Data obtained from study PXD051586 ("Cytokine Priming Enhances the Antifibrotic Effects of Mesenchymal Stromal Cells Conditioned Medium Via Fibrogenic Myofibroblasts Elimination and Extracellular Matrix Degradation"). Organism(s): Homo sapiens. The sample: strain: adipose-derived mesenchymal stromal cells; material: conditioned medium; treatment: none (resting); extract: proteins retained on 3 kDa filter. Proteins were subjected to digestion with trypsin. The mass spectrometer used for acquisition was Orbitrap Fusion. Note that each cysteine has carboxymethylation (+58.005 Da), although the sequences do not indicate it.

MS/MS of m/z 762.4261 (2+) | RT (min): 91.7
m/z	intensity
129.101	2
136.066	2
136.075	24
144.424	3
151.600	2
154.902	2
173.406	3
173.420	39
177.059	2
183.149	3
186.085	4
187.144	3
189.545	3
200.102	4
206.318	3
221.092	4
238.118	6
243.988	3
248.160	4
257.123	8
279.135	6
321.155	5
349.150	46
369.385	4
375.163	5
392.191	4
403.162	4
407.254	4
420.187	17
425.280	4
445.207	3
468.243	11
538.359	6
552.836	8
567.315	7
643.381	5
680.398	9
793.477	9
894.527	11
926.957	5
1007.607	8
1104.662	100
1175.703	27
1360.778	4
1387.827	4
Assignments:
* 1104.662 = y10
* 349.150 = b3
* 1175.703 = y11
* 136.075 = Imm-Y
* 420.187 = b4
* 894.527 = y8
* 468.243 = y4
* 793.477 = y7
* 680.398 = y6
* 1007.607 = y9
* 552.836 = y10^2+
* 257.123 = int. GQA
* 567.315 = y5
* 538.359 = int. PLTLL
* 643.381 = y12-H2O^2+
* 321.155 = a3
* 248.160 = y2
* 392.191 = a4
* 1360.778 = y13
* 403.162 = b4-NH3
* 221.092 = b2
* 200.102 = int. QA
* 186.085 = int. GQ
* 129.101 = y1-H2O
Best candidate: YGQAPLTLLVGYTK (99%)
Modifications: none; Elemental formula: C72H114N16O20; Calculated monoisotopic mass: 1522.8395 Da; Bond coverage: 11 of 13; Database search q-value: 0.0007; Stretches of unproven order: G11-Y12, T13-K14